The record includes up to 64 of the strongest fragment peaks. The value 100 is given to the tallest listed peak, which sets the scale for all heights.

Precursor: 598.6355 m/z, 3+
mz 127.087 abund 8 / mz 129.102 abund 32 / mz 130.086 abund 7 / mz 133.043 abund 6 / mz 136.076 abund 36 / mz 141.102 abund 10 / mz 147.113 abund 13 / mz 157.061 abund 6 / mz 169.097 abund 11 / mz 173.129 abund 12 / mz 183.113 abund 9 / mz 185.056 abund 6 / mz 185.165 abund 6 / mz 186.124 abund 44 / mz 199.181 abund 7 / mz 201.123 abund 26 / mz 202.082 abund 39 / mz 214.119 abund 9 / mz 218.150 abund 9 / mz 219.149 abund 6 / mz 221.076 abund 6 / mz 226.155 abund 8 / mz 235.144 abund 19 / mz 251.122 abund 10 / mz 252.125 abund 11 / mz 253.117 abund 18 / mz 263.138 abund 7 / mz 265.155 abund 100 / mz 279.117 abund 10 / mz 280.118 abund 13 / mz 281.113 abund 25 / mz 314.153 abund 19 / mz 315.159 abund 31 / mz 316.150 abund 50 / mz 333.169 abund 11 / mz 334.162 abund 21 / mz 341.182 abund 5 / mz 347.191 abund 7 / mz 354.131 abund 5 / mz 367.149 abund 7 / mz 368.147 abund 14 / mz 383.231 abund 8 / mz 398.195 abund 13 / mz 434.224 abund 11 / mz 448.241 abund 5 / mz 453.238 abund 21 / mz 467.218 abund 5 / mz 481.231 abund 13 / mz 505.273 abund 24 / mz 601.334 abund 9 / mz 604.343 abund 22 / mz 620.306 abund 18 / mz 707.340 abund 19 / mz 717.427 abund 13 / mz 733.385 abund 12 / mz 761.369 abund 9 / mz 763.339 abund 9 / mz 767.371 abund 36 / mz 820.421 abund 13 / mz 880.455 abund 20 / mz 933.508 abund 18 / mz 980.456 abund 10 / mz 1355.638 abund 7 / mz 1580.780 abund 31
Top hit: NVPKDLFC[Carbamidomethyl]IMQTAEK
How sure: 98%
Modified residues: carbamidomethylation on C8
Formula: C78H128N20O24S2
Theoretical neutral mass: 1792.8852 Da
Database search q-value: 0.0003
Source protein: Uncharacterized protein (NEMVEDRAFT_v1g243450, A7S7W7)
Protein's organism: Nematostella vectensis
Precursor neutral mass: 1792.885 Da
Order not shown by the fragments: N1-V2, P3-K4, D5-F7, M10-Q11, A13-E14
Peak identities: {"186.124": "a_2+", "129.102": "y_1-H2O+", "1580.780": "y_13+", "707.340": "y_6+", "147.113": "y_1+", "820.421": "y_7+", "980.456": "y_8+", "214.119": "b_2+", "1355.638": "y_11+", "347.191": "y_3+", "130.086": "y_1-NH3+", "133.043": "Imm-C(cam)", "448.241": "y_4+"}

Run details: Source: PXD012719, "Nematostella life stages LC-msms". Derived from Nematostella vectensis. Digestion protease: trypsin. Instrument: Q Exactive. Where isotope peaks gave a fragment's charge, it was converted to its singly charged m/z.